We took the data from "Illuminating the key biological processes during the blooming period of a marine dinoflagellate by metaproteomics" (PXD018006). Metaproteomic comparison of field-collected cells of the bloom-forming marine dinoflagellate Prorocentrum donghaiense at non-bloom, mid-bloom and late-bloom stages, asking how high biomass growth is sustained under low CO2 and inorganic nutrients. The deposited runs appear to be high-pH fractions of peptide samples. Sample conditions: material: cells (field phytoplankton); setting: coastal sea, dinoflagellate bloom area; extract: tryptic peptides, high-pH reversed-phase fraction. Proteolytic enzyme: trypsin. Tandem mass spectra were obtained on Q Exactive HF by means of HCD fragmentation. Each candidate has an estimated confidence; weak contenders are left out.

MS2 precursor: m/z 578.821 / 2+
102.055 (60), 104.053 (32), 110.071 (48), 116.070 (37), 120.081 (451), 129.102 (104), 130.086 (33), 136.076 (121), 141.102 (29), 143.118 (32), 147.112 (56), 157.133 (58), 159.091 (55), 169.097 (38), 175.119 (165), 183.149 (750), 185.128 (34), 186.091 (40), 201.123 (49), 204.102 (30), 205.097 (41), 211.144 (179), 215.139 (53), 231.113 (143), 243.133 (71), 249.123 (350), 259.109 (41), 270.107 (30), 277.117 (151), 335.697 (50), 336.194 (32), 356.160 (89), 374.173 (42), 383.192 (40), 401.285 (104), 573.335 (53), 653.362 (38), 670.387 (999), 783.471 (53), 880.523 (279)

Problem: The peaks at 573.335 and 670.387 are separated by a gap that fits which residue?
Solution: With a residue mass of 97.053, proline (P) matches the gap of 97.052.

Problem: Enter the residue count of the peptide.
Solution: The peptide has 10 residues.

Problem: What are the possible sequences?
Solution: EFPIPGDLIR (0.99)

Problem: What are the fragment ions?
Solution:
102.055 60 a1
104.053 32 unknown
110.071 48 unknown
116.070 37 unknown
120.081 451 imm(F)
129.102 104 unknown
130.086 33 unknown
136.076 121 unknown
141.102 29 unknown
143.118 32 unknown
147.112 56 unknown
157.133 58 unknown
159.091 55 unknown
169.097 38 unknown
175.119 165 y1
183.149 750 PI-CO internal
185.128 34 unknown
186.091 40 unknown
201.123 49 unknown
204.102 30 unknown
205.097 41 unknown
211.144 179 PI internal
215.139 53 unknown
231.113 143 unknown
243.133 71 unknown
249.123 350 a2
259.109 41 b2-H2O
270.107 30 PGD internal
277.117 151 b2
335.697 50 y6^2
336.194 32 unknown
356.160 89 b3-H2O
374.173 42 b3
383.192 40 IPGD internal
401.285 104 y3
573.335 53 y5
653.362 38 y6-NH3
670.387 999 y6
783.471 53 y7
880.523 279 y8

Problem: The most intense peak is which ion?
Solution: The ion observed at m/z 670.387 is y6. It represents the last 6 residues (PGDLIR), charge 1+.